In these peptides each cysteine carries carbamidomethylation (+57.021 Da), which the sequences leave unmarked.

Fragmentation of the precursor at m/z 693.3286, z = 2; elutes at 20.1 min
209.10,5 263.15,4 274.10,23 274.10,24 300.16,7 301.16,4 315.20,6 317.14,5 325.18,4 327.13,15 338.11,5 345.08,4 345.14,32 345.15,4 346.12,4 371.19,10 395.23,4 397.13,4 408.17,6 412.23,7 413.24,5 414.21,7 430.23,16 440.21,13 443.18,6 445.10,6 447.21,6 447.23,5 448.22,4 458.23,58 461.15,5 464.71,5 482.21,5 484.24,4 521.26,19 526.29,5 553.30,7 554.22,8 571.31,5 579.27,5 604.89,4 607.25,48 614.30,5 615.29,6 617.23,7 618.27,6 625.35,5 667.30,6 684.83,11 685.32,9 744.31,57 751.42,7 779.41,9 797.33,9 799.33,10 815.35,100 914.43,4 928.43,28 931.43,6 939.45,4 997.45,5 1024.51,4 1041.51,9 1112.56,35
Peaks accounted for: y4+ (447.21), y5+ (607.25), y6+ (744.31), y7+ (815.35), y7++ (408.17), y8+ (928.43), y8++ (464.71), y9+ (1041.51), y9++ (521.26), y10+ (1112.56), y11++ (614.30), b3+ (274.10), b4+ (345.14), b5+ (458.23), b6+ (571.31), b8+ (779.41), y7-H2O+ (797.33), y9-NH3+ (1024.51), b4-H2O+ (327.13), b5-H2O+ (440.21), b6-H2O+ (553.30), a4+ (317.14), a5+ (430.23), internal AH (209.10), internal CGQ (346.12), internal ADAL (371.19), internal DALI (413.24)
Match: SADALIAHCGQDK
Assignment confidence: confident, 99%
Other candidates: none
Elemental formula: C56H92N18O21S
Theoretical neutral mass: 1384.6405 Da
Mass error: +1.5 ppm
Share of listed intensity explained: 70%
Cleavages seen: 8 of 12
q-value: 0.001
Organism: Caulobacter vibrioides
Peptide ends: one end was not made by the enzyme

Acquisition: The sample is from Caulobacter vibrioides NA1000. Conditions of this sample: strain: NA1000; material: whole cells. Proteins were digested with trypsin. The instrument in this experiment was timsTOF Pro.